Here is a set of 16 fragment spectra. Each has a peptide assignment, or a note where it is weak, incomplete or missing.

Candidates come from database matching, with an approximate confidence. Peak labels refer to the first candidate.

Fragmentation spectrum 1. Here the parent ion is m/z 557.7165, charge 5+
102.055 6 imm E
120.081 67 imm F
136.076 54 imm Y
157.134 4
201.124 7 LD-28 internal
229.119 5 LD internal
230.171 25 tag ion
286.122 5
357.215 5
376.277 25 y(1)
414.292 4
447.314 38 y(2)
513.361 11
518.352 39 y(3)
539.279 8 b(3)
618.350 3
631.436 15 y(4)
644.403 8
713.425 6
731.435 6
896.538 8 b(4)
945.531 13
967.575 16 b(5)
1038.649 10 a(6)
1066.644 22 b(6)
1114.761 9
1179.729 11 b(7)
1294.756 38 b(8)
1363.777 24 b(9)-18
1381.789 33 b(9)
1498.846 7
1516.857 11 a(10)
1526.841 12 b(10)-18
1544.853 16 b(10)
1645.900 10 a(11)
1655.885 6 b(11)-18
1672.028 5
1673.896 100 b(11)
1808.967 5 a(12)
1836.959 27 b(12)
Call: (+229.16)-GHDK(+229.16)AVLDSYEYFAVLAAK(+229.16)
Posterior probability: 0.99
Lower-ranked matches: -

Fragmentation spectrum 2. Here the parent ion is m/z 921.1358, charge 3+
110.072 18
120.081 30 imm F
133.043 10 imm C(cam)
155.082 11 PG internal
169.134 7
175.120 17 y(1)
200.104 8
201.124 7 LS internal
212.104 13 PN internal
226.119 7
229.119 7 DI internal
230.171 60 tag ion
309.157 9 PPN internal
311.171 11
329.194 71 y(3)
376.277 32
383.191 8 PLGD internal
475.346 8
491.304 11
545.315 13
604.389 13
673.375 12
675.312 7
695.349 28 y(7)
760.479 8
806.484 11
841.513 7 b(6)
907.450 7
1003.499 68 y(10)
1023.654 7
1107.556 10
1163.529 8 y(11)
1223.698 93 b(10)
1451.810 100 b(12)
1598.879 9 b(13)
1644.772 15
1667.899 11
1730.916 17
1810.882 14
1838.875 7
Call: (+229.16)-SRPALSPLGDIDFC(+57.02)PPNPGPDGPR
Posterior probability: 0.90
Lower-ranked matches: -

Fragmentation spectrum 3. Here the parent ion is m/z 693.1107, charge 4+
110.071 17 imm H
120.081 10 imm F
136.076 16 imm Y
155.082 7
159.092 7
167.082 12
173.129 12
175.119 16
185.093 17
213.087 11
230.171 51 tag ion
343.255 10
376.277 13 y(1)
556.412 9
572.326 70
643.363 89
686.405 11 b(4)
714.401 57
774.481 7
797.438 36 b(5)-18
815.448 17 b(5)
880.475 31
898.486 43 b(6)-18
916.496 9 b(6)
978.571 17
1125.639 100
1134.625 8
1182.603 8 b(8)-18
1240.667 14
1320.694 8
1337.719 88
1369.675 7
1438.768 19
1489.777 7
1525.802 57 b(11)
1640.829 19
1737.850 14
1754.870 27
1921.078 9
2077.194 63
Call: (+229.16)-VPYPETFHPEVFSM(+15.99)TAVSEK(+229.16)
Posterior probability: 0.90
Lower-ranked matches: -
Likely also present: (+229.16)-IGGDAATTVNNSTPDFGFGGQK(+229.16)R, 4+, precursor 692.86. Ions: 175.119 y(1); 572.326 b(4); 643.363 b(5); 714.401 b(6); 774.481 y(5); 978.571 y(7); 1125.639 y(8); 1240.667 y(9); 1337.719 y(10); 1438.768 y(11)

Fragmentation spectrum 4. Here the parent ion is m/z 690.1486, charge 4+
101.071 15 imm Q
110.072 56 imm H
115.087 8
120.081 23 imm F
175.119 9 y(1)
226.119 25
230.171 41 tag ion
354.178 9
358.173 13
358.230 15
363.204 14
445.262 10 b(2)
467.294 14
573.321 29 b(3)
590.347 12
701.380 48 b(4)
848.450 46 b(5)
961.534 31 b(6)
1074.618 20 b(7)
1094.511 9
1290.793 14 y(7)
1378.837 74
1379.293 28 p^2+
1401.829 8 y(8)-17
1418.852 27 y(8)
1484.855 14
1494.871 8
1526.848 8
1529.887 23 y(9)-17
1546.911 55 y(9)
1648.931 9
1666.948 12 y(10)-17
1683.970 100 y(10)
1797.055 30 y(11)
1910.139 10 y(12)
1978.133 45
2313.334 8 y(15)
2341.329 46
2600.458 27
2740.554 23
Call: (+229.16)-SQQQFLIHQQSGEQK(+229.16)K(+229.16)R
Posterior probability: 0.98
Lower-ranked matches: -

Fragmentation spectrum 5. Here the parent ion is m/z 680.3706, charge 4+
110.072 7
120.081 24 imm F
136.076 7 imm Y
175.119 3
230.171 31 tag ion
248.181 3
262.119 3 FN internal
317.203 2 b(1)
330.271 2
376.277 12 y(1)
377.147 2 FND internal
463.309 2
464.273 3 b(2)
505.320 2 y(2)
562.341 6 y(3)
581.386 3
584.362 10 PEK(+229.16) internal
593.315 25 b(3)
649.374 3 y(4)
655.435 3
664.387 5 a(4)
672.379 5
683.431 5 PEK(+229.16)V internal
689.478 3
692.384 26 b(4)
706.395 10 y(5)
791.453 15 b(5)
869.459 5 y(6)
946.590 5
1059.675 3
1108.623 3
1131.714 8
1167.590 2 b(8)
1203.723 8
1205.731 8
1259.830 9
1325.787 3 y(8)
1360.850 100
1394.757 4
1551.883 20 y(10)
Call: (+229.16)-SFEVVFNDPEK(+229.16)VYGSGEK(+229.16)
Posterior probability: 0.99
Lower-ranked matches: -

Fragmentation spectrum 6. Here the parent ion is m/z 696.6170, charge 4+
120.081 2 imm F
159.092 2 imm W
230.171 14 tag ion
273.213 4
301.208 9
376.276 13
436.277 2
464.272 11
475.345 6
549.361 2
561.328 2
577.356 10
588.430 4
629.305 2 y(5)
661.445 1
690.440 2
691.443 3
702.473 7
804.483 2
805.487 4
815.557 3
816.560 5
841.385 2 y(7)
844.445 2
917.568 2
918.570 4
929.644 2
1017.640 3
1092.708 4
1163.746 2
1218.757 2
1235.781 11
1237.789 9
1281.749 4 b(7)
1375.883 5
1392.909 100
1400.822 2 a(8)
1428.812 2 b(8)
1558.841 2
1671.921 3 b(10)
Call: (+229.16)-HGK(+229.16)LWSNFWGALSPDGYYAR
Posterior probability: 0.90
Lower-ranked matches: -

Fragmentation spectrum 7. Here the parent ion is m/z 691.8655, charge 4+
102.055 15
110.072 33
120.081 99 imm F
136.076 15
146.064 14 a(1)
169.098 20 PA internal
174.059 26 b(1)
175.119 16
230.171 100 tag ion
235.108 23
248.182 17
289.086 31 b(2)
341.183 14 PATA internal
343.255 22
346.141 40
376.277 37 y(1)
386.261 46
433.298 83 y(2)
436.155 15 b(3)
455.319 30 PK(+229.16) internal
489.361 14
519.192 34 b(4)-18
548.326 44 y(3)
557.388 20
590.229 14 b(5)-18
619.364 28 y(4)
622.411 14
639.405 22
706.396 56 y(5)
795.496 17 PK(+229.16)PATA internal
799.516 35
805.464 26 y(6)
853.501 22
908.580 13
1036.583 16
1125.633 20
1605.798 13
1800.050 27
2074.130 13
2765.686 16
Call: (+42.01)-MDFTAQPK(+229.16)PATALC(+57.02)GVVSADGK(+229.16)
Posterior probability: 0.90
Lower-ranked matches: -

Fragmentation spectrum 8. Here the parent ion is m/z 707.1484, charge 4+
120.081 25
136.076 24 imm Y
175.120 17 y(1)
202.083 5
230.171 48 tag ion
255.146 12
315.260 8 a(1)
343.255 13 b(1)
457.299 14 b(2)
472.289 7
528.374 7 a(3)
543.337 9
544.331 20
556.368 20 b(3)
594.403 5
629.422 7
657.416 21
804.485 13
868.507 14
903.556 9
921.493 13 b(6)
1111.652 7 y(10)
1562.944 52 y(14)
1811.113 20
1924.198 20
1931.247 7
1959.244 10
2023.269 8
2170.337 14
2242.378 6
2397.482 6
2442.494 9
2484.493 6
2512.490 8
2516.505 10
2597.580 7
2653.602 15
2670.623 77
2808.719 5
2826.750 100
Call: (+229.16)-INVYSDLNDPVVRPLGSENLLLR
Posterior probability: 0.90
Lower-ranked matches: -

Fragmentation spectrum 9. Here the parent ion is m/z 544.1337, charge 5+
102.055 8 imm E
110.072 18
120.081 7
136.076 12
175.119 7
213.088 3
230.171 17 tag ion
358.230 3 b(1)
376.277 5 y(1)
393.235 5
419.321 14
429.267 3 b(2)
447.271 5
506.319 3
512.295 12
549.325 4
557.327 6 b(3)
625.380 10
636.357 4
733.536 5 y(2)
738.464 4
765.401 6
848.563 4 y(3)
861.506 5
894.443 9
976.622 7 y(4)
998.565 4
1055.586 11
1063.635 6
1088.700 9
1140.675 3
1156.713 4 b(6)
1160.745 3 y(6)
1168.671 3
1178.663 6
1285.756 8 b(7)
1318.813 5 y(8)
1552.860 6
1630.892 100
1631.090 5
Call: (+229.16)-QAQLEK(+229.16)ELSAALQDK(+229.16)K(+229.16)
Posterior probability: 0.90
Lower-ranked matches: -

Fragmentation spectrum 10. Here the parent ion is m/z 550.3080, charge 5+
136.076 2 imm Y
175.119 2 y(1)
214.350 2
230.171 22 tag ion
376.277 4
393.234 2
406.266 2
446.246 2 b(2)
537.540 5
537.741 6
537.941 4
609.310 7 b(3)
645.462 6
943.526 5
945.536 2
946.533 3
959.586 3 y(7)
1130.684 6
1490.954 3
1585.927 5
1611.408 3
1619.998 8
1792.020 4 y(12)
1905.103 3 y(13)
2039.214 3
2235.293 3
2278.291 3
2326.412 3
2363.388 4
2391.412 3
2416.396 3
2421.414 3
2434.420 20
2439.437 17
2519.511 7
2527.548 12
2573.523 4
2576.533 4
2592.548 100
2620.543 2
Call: (+229.16)-ESYPHIK(+229.16)TVC(+57.02)DAAEK(+229.16)GVR
Posterior probability: 0.90
Lower-ranked matches: -

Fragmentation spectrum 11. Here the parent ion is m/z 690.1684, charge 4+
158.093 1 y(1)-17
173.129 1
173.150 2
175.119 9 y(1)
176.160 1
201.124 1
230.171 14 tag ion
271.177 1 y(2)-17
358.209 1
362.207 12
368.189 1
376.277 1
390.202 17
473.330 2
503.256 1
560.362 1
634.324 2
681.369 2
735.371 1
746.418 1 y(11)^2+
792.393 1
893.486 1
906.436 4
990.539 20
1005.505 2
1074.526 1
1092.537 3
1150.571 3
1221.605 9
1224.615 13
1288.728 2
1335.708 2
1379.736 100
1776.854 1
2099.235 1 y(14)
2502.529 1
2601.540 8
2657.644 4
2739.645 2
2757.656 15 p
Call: (+229.16)-VGSSVK(+229.16)HLK(+229.16)PGFLTM(+15.99)SPLR
Posterior probability: 0.60
Lower-ranked matches: -

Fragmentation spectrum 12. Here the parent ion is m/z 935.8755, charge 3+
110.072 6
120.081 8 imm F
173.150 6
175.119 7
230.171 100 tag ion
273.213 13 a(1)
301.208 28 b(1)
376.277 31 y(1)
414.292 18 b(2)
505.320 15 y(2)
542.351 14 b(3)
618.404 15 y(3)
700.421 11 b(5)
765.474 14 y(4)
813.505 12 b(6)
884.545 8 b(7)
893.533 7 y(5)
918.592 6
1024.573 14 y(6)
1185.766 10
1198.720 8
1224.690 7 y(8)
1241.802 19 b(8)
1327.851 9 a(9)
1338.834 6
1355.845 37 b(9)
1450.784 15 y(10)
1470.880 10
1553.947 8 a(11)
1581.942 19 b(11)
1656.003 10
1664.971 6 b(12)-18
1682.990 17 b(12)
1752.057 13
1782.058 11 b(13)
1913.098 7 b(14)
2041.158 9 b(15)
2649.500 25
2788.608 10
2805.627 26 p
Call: (+229.16)-ALQGTIAK(+229.16)NPETVMQFLEK(+229.16)
Posterior probability: 0.99
Lower-ranked matches: -

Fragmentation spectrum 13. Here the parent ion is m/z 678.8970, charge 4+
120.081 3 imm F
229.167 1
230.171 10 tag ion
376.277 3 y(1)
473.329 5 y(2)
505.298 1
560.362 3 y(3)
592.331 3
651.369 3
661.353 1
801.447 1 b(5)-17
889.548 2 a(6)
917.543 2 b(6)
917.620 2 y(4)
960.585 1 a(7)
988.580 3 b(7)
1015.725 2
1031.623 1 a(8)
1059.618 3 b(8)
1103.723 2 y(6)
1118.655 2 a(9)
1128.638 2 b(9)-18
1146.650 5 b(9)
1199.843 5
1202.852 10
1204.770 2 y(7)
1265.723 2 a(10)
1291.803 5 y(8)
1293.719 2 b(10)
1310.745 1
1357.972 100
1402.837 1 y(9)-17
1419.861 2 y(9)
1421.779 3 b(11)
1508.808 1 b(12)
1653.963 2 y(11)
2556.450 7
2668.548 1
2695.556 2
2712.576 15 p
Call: (+229.16)-SRPFTVAASFQSTSVK(+229.16)SPK(+229.16)
Posterior probability: 0.99
Lower-ranked matches: -

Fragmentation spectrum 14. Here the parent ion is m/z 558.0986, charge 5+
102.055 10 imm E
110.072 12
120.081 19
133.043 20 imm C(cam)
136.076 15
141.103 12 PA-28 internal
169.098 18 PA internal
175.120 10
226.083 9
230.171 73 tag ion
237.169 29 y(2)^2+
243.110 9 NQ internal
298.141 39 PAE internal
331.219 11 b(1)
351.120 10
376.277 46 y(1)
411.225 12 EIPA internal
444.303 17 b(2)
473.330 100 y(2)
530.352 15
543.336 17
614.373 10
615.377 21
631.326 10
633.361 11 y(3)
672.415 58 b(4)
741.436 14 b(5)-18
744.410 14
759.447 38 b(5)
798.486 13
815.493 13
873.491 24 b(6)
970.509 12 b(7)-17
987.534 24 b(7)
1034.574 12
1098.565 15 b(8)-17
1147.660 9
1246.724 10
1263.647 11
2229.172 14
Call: (+229.16)-TLDLSNNQLSEIPAELADC(+57.02)PK(+229.16)
Posterior probability: 0.90
Lower-ranked matches: -

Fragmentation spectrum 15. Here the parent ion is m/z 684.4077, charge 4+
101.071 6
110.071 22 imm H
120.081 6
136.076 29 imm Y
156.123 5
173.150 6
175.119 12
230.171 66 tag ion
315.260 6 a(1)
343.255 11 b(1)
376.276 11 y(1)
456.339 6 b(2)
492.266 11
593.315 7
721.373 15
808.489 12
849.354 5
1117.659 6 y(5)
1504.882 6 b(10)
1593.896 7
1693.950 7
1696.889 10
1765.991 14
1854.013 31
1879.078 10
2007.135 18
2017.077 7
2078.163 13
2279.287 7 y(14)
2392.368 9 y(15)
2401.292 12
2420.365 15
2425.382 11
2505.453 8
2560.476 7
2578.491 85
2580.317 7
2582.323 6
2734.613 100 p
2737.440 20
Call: (+229.16)-LLAAGK(+229.16)YEEAISC(+57.02)HK(+229.16)K(+229.16)
Posterior probability: 0.90
Lower-ranked matches: -

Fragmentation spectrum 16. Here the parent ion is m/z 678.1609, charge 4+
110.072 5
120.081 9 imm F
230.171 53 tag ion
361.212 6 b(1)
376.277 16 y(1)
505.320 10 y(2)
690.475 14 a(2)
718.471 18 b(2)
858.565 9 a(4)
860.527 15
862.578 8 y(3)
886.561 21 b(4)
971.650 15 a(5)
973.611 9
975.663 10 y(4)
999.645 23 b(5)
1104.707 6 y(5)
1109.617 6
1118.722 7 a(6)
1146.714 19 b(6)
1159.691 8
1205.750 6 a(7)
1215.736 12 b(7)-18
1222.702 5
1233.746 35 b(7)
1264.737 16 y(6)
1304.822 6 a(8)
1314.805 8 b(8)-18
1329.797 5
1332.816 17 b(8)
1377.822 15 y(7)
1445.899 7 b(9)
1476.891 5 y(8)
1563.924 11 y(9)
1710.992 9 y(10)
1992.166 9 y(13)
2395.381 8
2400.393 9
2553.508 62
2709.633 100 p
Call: (+229.16)-MK(+229.16)PALFSVLC(+57.02)EIK(+229.16)EK(+229.16)
Posterior probability: 0.99
Lower-ranked matches: -

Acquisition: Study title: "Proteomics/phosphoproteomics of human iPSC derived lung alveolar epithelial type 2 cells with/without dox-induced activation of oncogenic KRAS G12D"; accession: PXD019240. In terms of species, the sample is from Homo sapiens. The protease used was trypsin. Spectra from Q Exactive HF-X. Where isotope peaks gave a fragment's charge, it was converted to its singly charged m/z.